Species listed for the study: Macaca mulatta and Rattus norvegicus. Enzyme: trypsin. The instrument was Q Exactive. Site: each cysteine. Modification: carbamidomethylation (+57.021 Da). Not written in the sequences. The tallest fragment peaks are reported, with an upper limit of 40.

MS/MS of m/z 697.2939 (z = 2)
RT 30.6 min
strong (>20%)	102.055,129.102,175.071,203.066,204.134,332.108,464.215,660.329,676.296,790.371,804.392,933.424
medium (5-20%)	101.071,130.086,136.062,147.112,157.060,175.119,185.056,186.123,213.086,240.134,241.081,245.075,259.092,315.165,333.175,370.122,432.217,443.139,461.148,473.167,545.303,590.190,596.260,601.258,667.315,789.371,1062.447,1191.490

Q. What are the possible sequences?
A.
* SDEEEKPDMEGK 0.99

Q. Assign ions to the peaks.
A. 102.055 is E immonium, 129.102 is y1-H2O, 130.086 is y1-NH3, 147.112 is y1, 175.071 is a2, 185.056 is b2-H2O, 186.123 is y2-H2O, 203.066 is b2, 204.134 is y2, 213.086 is PD internal, 241.081 is EE-H2O internal, 245.075 is DE internal, 259.092 is EE internal, 315.165 is y3-H2O, 332.108 is b3, 333.175 is y3, 443.139 is b4-H2O, 461.148 is b4, 464.215 is y4, 473.167 is PDME internal, 590.190 is b5, 596.260 is y10^2, 676.296 is y6, 804.392 is y7, 933.424 is y8

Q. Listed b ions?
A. b2, b3, b4 and b5.

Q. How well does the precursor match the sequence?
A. A theoretical m/z of 697.2930 puts the error at +1.3 ppm.